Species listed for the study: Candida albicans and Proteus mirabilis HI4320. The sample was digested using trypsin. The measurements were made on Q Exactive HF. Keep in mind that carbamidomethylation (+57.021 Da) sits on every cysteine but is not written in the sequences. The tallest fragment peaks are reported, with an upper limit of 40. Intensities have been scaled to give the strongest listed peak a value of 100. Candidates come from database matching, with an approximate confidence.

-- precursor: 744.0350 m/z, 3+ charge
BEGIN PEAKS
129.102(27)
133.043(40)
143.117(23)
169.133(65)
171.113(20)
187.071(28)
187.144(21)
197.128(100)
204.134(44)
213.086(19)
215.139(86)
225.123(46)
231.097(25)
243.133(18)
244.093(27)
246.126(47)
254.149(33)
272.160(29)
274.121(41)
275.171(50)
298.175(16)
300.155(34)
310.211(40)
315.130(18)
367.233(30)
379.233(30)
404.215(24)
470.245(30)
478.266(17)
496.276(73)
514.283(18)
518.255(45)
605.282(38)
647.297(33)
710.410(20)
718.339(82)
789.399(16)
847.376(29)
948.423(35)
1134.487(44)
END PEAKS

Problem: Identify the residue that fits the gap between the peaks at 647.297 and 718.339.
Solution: With a residue mass of 71.037, alanine (A) matches the gap of 71.042.

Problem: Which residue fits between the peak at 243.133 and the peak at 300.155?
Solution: Difference 57.022, in line with glycine (G) (residue mass 57.021).

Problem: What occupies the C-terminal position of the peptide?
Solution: Lysine, i.e. K.

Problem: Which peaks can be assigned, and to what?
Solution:
y1-H2O 129.10
imm C(cam) 133.04
LG-CO internal 143.12
PV-CO internal 169.13
LG internal 171.11
GE internal 187.07
PV internal 197.13
y2 204.13
ET-H2O internal 213.09
a2 215.14
b2-H2O 225.12
ET internal 231.10
b2 243.13
EN internal 244.09
LC-CO internal 246.13
a3 272.16
LC internal 274.12
y3 275.17
TPV internal 298.18
b3 300.16
PVL internal 310.21
AEN internal 315.13
y4 404.22
PVLC internal 470.25
b5-H2O 496.28
b5 514.28
y5 518.26
y6 647.30
b7 710.41
y7 718.34
y8 847.38
y9 948.42
y11 1134.49

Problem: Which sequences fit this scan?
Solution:
* ELGLTPVLCIGETEAENEAGK (0.99)

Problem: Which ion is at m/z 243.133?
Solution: The m/z 243.133 peak is b2, meaning the first 2 residues (EL), charge 1+.